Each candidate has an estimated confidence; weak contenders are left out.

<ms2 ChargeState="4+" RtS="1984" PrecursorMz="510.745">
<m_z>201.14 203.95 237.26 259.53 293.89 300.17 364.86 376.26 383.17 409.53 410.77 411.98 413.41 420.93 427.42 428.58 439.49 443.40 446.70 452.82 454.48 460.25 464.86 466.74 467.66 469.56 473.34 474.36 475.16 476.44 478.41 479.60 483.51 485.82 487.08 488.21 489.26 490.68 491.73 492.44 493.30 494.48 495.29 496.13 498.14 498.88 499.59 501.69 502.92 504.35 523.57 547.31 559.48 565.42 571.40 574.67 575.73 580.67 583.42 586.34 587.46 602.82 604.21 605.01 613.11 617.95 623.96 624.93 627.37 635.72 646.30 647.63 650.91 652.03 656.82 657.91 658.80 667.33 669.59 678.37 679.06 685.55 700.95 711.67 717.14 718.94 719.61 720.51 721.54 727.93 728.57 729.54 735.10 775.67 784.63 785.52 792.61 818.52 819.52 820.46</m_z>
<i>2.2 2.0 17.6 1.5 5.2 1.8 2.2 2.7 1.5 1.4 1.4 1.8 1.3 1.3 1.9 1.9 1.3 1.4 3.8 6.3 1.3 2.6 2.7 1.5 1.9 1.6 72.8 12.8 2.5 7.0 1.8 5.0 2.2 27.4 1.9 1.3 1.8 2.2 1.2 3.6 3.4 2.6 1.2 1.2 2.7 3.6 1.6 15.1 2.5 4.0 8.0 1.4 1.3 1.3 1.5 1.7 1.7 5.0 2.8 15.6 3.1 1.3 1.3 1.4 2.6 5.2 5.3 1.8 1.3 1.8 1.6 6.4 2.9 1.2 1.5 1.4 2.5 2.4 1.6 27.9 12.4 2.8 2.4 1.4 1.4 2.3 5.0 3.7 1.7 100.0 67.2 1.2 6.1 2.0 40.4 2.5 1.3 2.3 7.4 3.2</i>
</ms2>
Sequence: HAHGDQYKATDMVIPGN(+0.98)GK, favoured
Precursor neutral mass: 2038.951 Da
Peak labels:
237.26 → y5²⁺
376.26 → y4
473.34 → y5
474.36 → y5 isotope
485.82 → b13³⁺
523.57 → b14³⁺
586.34 → y6
587.46 → y6 isotope
678.37 → b12²⁺
727.93 → b13²⁺
784.63 → b14²⁺
819.52 → y15²⁺

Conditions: Sampled organism(s): Magallana gigas. Experimental condition: material: gill mitochondria. The sample was digested using trypsin. Fragmented by CID. Fragments were measured at unit resolution, so match them within 0.5 m/z.